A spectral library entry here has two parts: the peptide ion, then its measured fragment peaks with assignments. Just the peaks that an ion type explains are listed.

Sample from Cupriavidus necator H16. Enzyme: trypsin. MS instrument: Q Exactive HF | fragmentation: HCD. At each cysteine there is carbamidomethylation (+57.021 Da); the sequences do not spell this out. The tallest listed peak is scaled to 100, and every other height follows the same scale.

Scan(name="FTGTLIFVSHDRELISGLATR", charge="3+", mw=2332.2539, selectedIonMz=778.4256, peaks=[(175.119,6,"y1"),(201.124,5,"IS internal"),(215.139,3,"TL internal"),(221.129,29,"a2"),(231.113,5,"b2-H2O"),(242.114,4,"TGT-H2O internal"),(249.124,16,"b2"),(260.124,4,"TGT internal"),(261.158,3,"IF internal"),(288.134,8,"b3-H2O"),(373.207,4,"TGTL internal"),(379.197,3,"a4"),(389.182,10,"b4-H2O"),(407.193,7,"b4"),(492.282,6,"a5"),(502.266,9,"b5-H2O"),(520.276,6,"b5"),(558.330,9,"y10++"),(604.343,6,"y6"),(615.350,4,"b6-H2O"),(615.843,3,"y11++"),(633.362,3,"b6"),(684.375,10,"y12++"),(695.719,6,"y19+++"),(717.427,3,"y7"),(727.889,26,"y13++"),(772.423,4,"precursor-H2O+++"),(772.758,7,"precursor-NH3+++"),(842.451,4,"y15-NH3++"),(850.958,100,"y15++"),(898.987,3,"y16-NH3++"),(899.494,4,"y16-NH3++ isotope"),(907.500,81,"y16++"),(955.532,2,"y17-NH3++"),(964.043,39,"y17++"),(1014.566,11,"y18++"),(1034.073,5,"y19-H2O++"),(1034.572,9,"y19-NH3++"),(1043.077,78,"y19++"),(1084.589,3,"y20-H2O++"),(1093.601,19,"y20++"),(1115.650,4,"y10")])
Estimated confidence: near certain

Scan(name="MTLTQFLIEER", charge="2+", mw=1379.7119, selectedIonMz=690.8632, peaks=[(101.071,8,"immonium Q"),(104.053,27,"immonium M"),(120.081,6,"immonium F"),(175.119,28,"y1"),(187.144,21,"TL-CO internal"),(197.129,8,"TL-H2O internal"),(205.101,43,"a2"),(212.103,3,"TQ-H2O internal"),(215.085,66,"b2-H2O"),(215.139,24,"TL internal"),(230.114,16,"TQ internal"),(233.095,53,"b2"),(276.134,3,"QF internal"),(298.176,8,"TLT-H2O internal"),(316.187,6,"TLT internal"),(325.187,7,"LTQ-H2O internal"),(328.169,43,"b3-H2O"),(343.197,6,"LTQ internal"),(346.179,7,"b3"),(377.182,5,"TQF internal"),(389.218,3,"QFL internal"),(415.194,3,"y3-H2O"),(429.217,13,"b4-H2O"),(433.204,34,"y3"),(447.226,10,"b4"),(458.748,8,"y7-H2O++"),(490.266,5,"LTQF internal"),(509.272,2,"y8-H2O++"),(509.765,2,"y8-NH3++"),(546.288,44,"y4"),(557.270,4,"b5-H2O"),(565.814,5,"y9-H2O++"),(575.283,2,"b5"),(616.338,6,"y10-H2O++"),(659.372,55,"y5"),(681.858,3,"precursor-H2O++"),(704.343,3,"b6-H2O"),(806.441,95,"y6"),(916.490,6,"y7-H2O"),(917.475,15,"y7-NH3"),(934.499,66,"y7"),(1017.536,5,"y8-H2O"),(1035.547,100,"y8"),(1130.624,3,"y9-H2O"),(1131.614,4,"y9-NH3"),(1148.631,45,"y9"),(1249.679,16,"y10")])
Estimated confidence: near certain

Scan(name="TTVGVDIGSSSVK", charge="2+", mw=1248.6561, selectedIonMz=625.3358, peaks=[(129.102,7,"y1-H2O"),(130.086,24,"y1-NH3"),(145.061,2,"GS internal"),(147.113,7,"y1"),(157.097,18,"VG internal"),(173.129,12,"TV-CO internal"),(175.108,41,"a2"),(183.113,2,"TV-H2O internal"),(185.092,48,"b2-H2O"),(201.124,9,"TV internal"),(203.103,47,"b2"),(215.103,2,"VD internal"),(229.118,2,"DI internal"),(240.134,4,"TVG-H2O internal"),(246.181,3,"y2"),(256.166,6,"VGV internal"),(258.145,5,"TVG internal"),(272.125,4,"GVD internal"),(284.161,31,"b3-H2O"),(302.172,3,"b3"),(333.213,5,"y3"),(341.182,10,"b4-H2O"),(357.213,3,"TVGV internal"),(359.193,14,"b4"),(371.193,7,"VGVD internal"),(385.208,3,"GVDI internal"),(420.246,6,"y4"),(440.250,4,"b5-H2O"),(507.278,6,"y5"),(524.288,5,"y11++"),(564.299,37,"y6"),(677.383,28,"y7"),(792.410,64,"y8"),(891.479,17,"y9"),(930.489,4,"y10-H2O"),(948.500,100,"y10"),(1047.569,45,"y11")])
Estimated confidence: near certain

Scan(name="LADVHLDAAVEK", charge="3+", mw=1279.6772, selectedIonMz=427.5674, peaks=[(102.055,20,"immonium E"),(110.072,67,"immonium H"),(129.102,37,"y1-H2O"),(130.086,28,"y1-NH3"),(147.113,53,"y1"),(157.134,57,"a2"),(185.129,23,"b2"),(187.071,7,"AD internal"),(223.155,6,"HL-CO internal"),(237.135,18,"VH internal"),(251.150,12,"HL internal"),(258.109,6,"DAA internal"),(258.145,37,"y2-H2O"),(276.156,34,"y2"),(300.155,7,"b3"),(350.219,5,"VHL internal"),(352.162,18,"DVH internal"),(366.178,5,"HLD internal"),(371.191,5,"LDAA internal"),(375.224,12,"y3"),(423.199,23,"ADVH internal"),(441.738,100,"y8++"),(446.261,6,"y4"),(465.246,7,"DVHL internal"),(491.272,49,"y9++"),(517.298,19,"y5"),(536.283,17,"b5"),(548.786,30,"y10++"),(584.304,78,"y11++"),(632.325,44,"y6"),(745.409,59,"y7"),(835.432,6,"b8"),(882.468,25,"y8")])
Estimated confidence: near certain